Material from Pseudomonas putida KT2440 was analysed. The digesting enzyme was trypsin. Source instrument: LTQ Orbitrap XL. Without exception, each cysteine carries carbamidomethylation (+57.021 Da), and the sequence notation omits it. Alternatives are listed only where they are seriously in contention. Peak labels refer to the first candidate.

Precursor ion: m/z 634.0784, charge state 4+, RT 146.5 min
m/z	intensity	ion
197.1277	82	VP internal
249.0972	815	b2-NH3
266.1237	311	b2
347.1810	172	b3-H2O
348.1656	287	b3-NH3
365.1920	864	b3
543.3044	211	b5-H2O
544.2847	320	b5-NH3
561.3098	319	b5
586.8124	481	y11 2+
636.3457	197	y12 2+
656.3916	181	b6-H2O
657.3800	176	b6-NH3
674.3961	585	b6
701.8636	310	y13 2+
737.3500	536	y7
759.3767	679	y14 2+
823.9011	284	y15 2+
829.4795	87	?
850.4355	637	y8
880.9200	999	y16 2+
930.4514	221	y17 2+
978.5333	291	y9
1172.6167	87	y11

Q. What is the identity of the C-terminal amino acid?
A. Arginine, R.

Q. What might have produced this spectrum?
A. QHVPVLVNEDMVGHKLGEFAGTR
Est. probability: 0.99
Next best: none

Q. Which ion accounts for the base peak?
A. The peak at m/z 880.9200 is the ion y16 2+, which here means the last 16 residues (NEDMVGHKLGEFAGTR), charge 2+.

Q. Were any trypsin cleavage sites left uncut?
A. 1 in total, after K15.

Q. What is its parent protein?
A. Small ribosomal subunit protein uS19 (rpsS, Q88QN1), residues 56 to 78.